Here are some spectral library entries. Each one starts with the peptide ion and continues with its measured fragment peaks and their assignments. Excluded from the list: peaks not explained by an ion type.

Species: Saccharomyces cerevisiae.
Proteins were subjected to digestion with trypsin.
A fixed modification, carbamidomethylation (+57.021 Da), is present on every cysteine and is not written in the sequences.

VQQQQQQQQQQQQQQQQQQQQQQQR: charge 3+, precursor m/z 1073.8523
356.19 | 52 "b3";
431.23 | 74 "y3";
484.25 | 34 "b4";
559.30 | 77 "y4";
612.31 | 75 "b5";
687.34 | 88 "y5";
728.36 | 62 "y11 2+";
815.41 | 34 "y6";
847.90 | 20 "y13-NH3 2+";
851.39 | 25 "b7-NH3";
868.42 | 45 "b7";
911.93 | 21 "y14-NH3 2+";
943.47 | 52 "y7";
996.48 | 24 "b8";
1071.53 | 77 "y8";
1124.54 | 75 "b9";
1168.06 | 28 "y18-NH3 2+";
1508.73 | 29 "b12";
1583.78 | 100 "y12"
Assignment confidence: 0.99